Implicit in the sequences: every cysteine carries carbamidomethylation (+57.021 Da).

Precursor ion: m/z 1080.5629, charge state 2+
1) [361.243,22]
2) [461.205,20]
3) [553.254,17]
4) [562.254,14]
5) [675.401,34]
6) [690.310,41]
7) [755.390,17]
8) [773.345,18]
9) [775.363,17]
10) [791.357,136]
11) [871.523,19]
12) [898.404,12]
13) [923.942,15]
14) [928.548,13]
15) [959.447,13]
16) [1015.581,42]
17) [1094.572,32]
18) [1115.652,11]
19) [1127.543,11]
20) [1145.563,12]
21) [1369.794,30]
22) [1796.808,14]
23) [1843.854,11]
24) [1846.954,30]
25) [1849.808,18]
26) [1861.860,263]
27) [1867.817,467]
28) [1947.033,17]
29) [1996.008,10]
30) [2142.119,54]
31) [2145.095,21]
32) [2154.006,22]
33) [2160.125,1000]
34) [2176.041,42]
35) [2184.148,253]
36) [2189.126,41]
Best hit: DVVM[Oxidation]TQTPASVSGPVGGTVTIK [fair, 75%] / another sequence or form [speculative, 25%]
Observed mass: 2159.111 Da
Assignments: y3 (361.243); b4 (461.205); b5 (562.254); y7 (675.401); b6 (690.310); b7-H2O (773.345); b7 (791.357); y9 (871.523); y10 (928.548); b9 (959.447); y11 (1015.581); b11-H2O (1127.543); y19 (1846.954); b21-H2O (1996.008); precursor (2160.125)

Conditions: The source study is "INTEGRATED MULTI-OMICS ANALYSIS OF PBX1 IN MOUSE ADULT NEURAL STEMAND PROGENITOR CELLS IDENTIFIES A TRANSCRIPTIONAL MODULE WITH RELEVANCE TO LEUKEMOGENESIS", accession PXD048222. The sample derives from Mus musculus. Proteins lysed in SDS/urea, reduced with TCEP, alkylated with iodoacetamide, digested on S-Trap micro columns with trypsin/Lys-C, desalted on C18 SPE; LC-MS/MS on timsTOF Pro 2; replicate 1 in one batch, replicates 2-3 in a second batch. For digestion, trypsin was used. The instrument used was timsTOF Pro 2. Peaks come from MaxQuant's processed lists, in which most multiply charged fragments are given as 1+.